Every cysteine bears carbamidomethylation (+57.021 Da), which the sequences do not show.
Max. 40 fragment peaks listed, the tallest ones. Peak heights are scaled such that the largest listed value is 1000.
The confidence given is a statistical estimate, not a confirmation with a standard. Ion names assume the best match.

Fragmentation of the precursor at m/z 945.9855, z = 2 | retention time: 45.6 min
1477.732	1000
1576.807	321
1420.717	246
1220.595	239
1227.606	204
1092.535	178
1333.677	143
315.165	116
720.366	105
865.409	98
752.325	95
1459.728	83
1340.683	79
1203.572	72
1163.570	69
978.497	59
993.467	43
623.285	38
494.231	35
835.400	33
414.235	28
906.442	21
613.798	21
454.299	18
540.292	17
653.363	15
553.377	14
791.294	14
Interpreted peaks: 494.23 (y3+ +W[+3.9949]ER); 623.29 (y4+ +E); 752.33 (y5+ +E); 865.41 (y6+ +I); 978.50 (y7+ +L); 1092.54 (y8+ +N); 1220.60 (y9+ +Q); 1333.68 (y10+ +L); 1420.72 (y11+ +S); 1477.73 (y12+ +G); 1576.81 (y13+ +V); 315.17 (b4+); 414.24 (b5+ +V); 1203.57 (y9-NH3+); 1459.73 (y12-H2O+); 653.36 (b8-H2O+)
Proposed peptide: ATAAVGSLQNLIEEW[+3.9949]ER
Chance of being right: 85%
Elemental formula: C81H131N23O29
Error: +4.3 ppm
Intensity explained: 81%
Bonds covered: 11 of 16
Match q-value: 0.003

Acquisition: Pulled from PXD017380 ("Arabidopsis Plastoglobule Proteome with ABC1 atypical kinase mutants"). Sample source (organism): Arabidopsis thaliana. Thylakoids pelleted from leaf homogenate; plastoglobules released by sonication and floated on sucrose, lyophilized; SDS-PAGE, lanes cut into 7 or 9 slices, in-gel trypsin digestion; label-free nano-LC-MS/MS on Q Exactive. Experimental condition: strain: Col-0; time: 2.5 weeks growth; medium: soil, 16 hour photoperiod. Protein cleavage by trypsin. The instrument was Q Exactive.